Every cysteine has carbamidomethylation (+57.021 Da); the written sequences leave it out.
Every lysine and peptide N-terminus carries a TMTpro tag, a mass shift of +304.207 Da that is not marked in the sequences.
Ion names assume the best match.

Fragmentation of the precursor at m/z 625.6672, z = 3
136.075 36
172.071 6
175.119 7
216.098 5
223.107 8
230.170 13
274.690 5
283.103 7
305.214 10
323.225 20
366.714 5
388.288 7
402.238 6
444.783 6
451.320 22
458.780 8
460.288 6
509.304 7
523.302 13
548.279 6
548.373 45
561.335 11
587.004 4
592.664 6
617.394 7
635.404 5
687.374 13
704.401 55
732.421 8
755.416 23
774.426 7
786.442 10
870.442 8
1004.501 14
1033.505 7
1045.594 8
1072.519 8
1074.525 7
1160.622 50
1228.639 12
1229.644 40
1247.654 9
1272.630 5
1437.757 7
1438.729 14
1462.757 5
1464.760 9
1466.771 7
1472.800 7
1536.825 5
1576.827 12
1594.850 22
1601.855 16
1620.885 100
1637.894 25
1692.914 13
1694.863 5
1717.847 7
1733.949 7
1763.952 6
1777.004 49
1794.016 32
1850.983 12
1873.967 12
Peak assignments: y1 +K at 451.32, y2 +P at 548.37, y2++ at 274.69, y6 at 1072.52, b4 at 704.40, b5++ +V at 402.24, b6++ +L at 458.78, b7 +E at 1045.59, b7++ at 523.30, b8 +D at 1160.62, y3-H3PO4 at 617.39, y4-H3PO4 at 732.42, y4-H3PO4++ at 366.71, b4-NH3 at 687.37, b5-NH3 at 786.44, b9-H3PO4 at 1229.64, cleaved tag at 305.21
Putative peptide: RAGDVLEDS(+79.97)PK [almost certain]
Mods: phosphorylation on S9 | Calculated monoisotopic mass: 1873.9796 Da | Precursor error: +0.1 ppm | Share of listed intensity explained: 33% | Taxon: Mus musculus | Measured neutral mass: 1873.980 Da | Residues the ladder does not order: R1-D4

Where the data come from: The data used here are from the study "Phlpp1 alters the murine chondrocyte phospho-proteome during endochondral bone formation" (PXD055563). The analysed material came from Mus musculus. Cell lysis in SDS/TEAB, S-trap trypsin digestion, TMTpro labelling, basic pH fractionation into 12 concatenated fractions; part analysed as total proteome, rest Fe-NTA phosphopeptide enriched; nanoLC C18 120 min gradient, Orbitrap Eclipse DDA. Experimental condition: material: chondrocytes; extract: phosphopeptide enriched (Fe-NTA); fraction: 03. Enzyme: trypsin.